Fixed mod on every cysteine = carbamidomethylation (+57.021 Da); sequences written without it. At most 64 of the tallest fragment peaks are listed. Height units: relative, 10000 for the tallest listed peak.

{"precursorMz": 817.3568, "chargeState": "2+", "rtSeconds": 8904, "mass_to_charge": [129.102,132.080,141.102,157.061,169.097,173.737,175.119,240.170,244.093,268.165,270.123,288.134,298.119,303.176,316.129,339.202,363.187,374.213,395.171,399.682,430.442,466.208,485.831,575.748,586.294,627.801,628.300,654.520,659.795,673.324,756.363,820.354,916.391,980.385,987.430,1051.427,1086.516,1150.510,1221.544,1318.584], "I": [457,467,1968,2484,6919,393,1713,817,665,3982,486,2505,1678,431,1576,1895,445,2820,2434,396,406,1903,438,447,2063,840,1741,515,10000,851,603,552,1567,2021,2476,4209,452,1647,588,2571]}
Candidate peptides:
* EWPAVACM[Oxidation]SPDAQR (99%)
Formula: C68H104N20O23S2 | Precursor mass error: -2.1 ppm | Intensity explained: 83% | Protein: Uncharacterized protein (TRIADDRAFT_63589, B3RK89) | Precursor neutral mass: 1632.699 Da
Identified fragments: {"PA-CO internal": 141.10, "PA internal": 169.10, "y1": 175.12, "PAV internal": 268.17, "a2": 288.13, "b2-H2O": 298.12, "y2": 303.18, "b2": 316.13, "PAVA internal": 339.20, "y3": 374.21, "b3-H2O": 395.17, "b4-H2O": 466.21, "y10++": 575.75, "y5": 586.29, "y12-CH4SO++": 627.80, "y12++": 659.80, "y6": 673.32, "y7-CH4SO": 756.36, "y7": 820.35, "y8-CH4SO": 916.39, "y8": 980.39, "y9-CH4SO": 987.43, "y9": 1051.43, "y11": 1221.54, "y12": 1318.58}

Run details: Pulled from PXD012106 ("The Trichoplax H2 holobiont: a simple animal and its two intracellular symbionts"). Species: Trichoplax sp. H2. Recorded for this sample: material: whole animals. Proteins were digested with trypsin. MS/MS on Q Exactive, fragmentation by HCD.